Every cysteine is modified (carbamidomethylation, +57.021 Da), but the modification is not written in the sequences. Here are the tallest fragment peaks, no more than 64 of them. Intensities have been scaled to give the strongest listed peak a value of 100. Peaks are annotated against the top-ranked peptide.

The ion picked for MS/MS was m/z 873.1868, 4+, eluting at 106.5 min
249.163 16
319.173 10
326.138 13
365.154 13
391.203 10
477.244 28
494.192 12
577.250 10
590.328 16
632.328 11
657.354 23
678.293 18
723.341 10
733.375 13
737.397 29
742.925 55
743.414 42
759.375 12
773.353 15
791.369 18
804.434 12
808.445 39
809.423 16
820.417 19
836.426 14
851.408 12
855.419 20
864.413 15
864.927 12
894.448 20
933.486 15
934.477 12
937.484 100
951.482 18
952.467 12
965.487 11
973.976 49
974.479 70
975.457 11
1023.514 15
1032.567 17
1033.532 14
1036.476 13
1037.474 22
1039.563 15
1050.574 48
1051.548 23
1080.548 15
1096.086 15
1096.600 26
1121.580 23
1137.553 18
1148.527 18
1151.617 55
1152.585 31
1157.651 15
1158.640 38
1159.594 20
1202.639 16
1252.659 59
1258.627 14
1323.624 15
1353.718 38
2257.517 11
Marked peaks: y6 (632.328), y7 +T (733.375), y8 +A (804.434), y9 +F (951.482), y11 +GL (1121.580), y18^2 (973.976), y19^2 +V (1023.514), y20^2 +N (1080.548), y21^2 +N (1137.553), b3 +YLN (391.203), y9-H2O (933.486), y9-NH3 (934.477), a2 (249.163), y18^2 M+1 (974.479)
Suggested sequence: YLNPLQTDAAENNVCDINSVHGLFATGTIEGR, 90%
Theoretical neutral mass: 3488.6630 Da | Error: +15.8 ppm | Protein: Nucleolar protein 10 (NOL10, Q9BSC4) | Protein positions: 168-199 | Taxon: Homo sapiens | Measured neutral mass: 3488.718 Da

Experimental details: Sampled organism(s): Homo sapiens. Recorded for this sample: strain: HK-2; material: cells; treatment: sodium oxalate. Protease: trypsin. Fragmentation: HCD; instrument: Q Exactive.